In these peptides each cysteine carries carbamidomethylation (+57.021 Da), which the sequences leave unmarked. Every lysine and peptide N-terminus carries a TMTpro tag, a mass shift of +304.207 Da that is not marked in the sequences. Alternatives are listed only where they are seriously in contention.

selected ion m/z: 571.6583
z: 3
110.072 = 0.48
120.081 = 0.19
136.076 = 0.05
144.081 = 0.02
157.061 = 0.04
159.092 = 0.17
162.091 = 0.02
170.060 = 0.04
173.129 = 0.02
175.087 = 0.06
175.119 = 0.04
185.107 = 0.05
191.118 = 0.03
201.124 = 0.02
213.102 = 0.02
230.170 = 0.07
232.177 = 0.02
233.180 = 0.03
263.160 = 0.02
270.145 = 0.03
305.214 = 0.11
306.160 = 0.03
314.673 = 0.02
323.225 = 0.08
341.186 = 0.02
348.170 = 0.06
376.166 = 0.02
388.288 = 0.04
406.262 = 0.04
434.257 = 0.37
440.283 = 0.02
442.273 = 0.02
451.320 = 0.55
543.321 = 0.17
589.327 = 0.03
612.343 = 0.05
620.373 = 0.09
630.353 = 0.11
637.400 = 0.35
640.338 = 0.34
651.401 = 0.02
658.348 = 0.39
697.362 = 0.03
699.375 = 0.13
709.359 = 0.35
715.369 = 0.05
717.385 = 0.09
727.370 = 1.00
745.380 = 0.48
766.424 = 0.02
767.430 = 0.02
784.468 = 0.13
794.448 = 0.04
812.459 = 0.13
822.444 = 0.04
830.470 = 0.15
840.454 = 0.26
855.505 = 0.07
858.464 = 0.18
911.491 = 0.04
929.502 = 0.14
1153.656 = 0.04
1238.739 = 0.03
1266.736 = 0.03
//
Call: EHSSLAFWK (99%)
Mods: only the fixed ones
Chemical formula: C68[13C]14H123N15[15N]4O20
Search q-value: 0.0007
Protein: Beta-2-glycoprotein 1 (APOH, P02749)
Location: 328-336
Neutral mass: 1711.953 Da
Annotated peaks: 110.072 = imm(H); 120.081 = imm(F); 159.092 = imm(W); 173.129 = int. SL-CO; 201.124 = int. SL; 305.214 = tag ion; 406.262 = a_1; 434.257 = b_1; 451.320 = y_1; 543.321 = a_2; 620.373 = y_2-NH3; 630.353 = a_3; 637.400 = y_2; 640.338 = b_3-H2O; 658.348 = b_3; 717.385 = a_4; 727.370 = b_4-H2O; 745.380 = b_4; 784.468 = y_3; 830.470 = a_5; 840.454 = b_5-H2O; 855.505 = y_4; 858.464 = b_5; 911.491 = b_6-H2O; 929.502 = b_6

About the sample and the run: The sample was prepared from Homo sapiens. Proteolysis was carried out with trypsin. Mass spectrometer used: Q Exactive HF-X. Peaks come from MaxQuant's processed lists, in which most multiply charged fragments are given as 1+.